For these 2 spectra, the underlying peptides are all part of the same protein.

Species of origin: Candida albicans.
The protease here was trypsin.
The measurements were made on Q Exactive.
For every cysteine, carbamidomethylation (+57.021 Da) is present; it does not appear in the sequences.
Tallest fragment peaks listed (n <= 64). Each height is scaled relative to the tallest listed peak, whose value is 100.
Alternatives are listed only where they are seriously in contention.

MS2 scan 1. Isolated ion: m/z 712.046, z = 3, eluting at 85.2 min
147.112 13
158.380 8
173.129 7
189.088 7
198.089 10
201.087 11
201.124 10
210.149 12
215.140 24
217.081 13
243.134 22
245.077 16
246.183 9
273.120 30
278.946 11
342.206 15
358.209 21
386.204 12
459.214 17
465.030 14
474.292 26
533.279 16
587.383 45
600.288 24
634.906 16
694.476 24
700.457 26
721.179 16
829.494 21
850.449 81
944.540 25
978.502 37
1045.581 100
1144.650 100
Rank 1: GTNIFENTIVTDEILEVVK (prob. 0.99)
Explained peaks: 1045.581 is y9; 1144.650 is y10; 587.383 is y5; 273.120 is b3; 474.292 is y4; 700.457 is y6; 944.540 is y8; 215.140 is internal TI; 243.134 is internal EI; 358.209 is a4; 829.494 is y7; 459.214 is internal TDEI; 245.077 is internal DE; 533.279 is b5; 342.206 is internal LEV; 217.081 is internal TD; 147.112 is y1; 386.204 is b4; 201.124 is internal VT; 246.183 is y2; 189.088 is internal TD-CO; 173.129 is y3++

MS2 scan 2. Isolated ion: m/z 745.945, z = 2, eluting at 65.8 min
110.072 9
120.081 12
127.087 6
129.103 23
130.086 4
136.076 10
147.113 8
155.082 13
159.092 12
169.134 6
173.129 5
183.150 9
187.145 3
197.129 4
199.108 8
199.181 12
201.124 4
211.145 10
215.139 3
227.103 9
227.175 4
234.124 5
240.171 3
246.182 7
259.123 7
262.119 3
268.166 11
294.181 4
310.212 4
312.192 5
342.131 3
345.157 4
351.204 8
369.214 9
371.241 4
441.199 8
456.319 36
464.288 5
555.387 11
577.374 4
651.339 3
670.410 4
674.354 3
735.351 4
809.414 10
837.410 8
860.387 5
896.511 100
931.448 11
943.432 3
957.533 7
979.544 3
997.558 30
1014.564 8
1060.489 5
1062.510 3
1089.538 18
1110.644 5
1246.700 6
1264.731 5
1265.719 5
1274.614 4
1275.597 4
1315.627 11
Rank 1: LLGPLTPEDVPIVK (prob. 0.99)
Explained peaks: 896.511 is y8; 456.319 is y4; 997.558 is y9; 129.103 is y1-H2O; 155.082 is internal GP; 199.181 is a2; 555.387 is y5; 268.166 is internal LGP; 211.145 is internal PL; 227.103 is internal PE; 183.150 is internal PL-CO; 369.214 is internal GPLT; 147.113 is y1; 441.199 is internal PEDV; 199.108 is internal TP; 246.182 is y2; 1246.700 is y12-H2O; 169.134 is internal VP-CO; 127.087 is internal GP-CO; 1110.644 is y10; 312.192 is internal PLT; 130.086 is y1-NH3; 227.175 is b2; 310.212 is internal VPI; 670.410 is y6; 197.129 is internal VP; 294.181 is internal PLT-H2O; 577.374 is b6-H2O; 187.145 is internal LT-CO; 979.544 is y9-H2O; 215.139 is internal LT; 651.339 is internal PEDVPI; 342.131 is internal PED

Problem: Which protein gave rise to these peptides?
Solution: Fumarylacetoacetase-like C-terminal domain-containing protein (CAALFM_C207980WA, A0A1D8PI10).

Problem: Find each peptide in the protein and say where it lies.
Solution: GTNIFENTIVTDEILEVVK (47-65), LLGPLTPEDVPIVK (66-79).

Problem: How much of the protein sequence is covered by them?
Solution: 11%, that is 33 of 292 residues.